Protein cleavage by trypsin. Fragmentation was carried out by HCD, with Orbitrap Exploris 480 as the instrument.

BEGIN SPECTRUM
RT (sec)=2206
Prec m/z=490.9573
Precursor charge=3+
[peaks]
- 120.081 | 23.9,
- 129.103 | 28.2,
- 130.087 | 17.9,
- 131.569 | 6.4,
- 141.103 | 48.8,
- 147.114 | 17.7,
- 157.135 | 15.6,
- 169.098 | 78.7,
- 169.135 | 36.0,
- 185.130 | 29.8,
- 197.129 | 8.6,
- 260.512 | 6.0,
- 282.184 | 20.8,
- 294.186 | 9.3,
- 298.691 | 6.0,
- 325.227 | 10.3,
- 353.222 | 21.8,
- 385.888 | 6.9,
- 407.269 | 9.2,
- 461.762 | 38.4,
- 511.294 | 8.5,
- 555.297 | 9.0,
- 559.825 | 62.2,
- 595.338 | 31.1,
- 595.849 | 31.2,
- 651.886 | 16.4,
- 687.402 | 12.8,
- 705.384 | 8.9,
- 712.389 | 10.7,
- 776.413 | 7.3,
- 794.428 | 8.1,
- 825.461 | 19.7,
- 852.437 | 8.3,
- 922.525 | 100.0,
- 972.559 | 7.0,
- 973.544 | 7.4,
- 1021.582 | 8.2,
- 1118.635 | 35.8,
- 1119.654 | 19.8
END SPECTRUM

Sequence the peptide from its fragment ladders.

The precursor at m/z 490.9573 with charge 3+ has a neutral mass of 1469.850 Da.

Beginning at water plus a proton (19.018), read the y ions from the C-terminus:
y1 147.114: +128.096 = K
y2 294.186: +147.072 = F
y3 407.269: +113.083 = L/I
y ion 825.461: +418.192 = unidentified residues
y ion 922.525: +97.064 = P
y ion 1021.582: +99.057 = V
y ion 1118.635: +97.053 = P
MH+ exceeds the last y ion by 352.22, corresponding to unidentified residues

b ladder from the N-terminus, baseline proton = 1.007:
b2 169.098: +168.091 = possibly A + P
b3 282.184: +113.086 = L/I
b4 353.222: +71.038 = A

Putting the steps together: <168.091>LAPVP<418.192>LFK. This is not a full sequence. L is written for L/I.

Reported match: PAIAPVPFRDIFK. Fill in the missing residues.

PA accounts for the 168.091 gap (calc. 168.090).
FRD accounts for the 418.192 gap (calc. 418.196).
Peptide mass: 1469.839 Da (calculated).

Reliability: 99%
Peaks accounted for:
mz,ion
147.11,y1
294.19,y2
407.27,y3
825.46,y6
922.53,y7
461.76,y7++
1021.58,y8
511.29,y8++
1118.64,y9
559.83,y9++
595.34,y10++
651.89,y11++
687.40,y12++
169.10,b2
282.18,b3
353.22,b4
129.10,y1-H2O
130.09,y1-NH3
141.10,a2
325.23,a4
157.14,AI-CO internal
169.14,PV-CO internal
185.13,AI internal
197.13,PV internal
776.41,PFRDIF internal
120.08,immonium F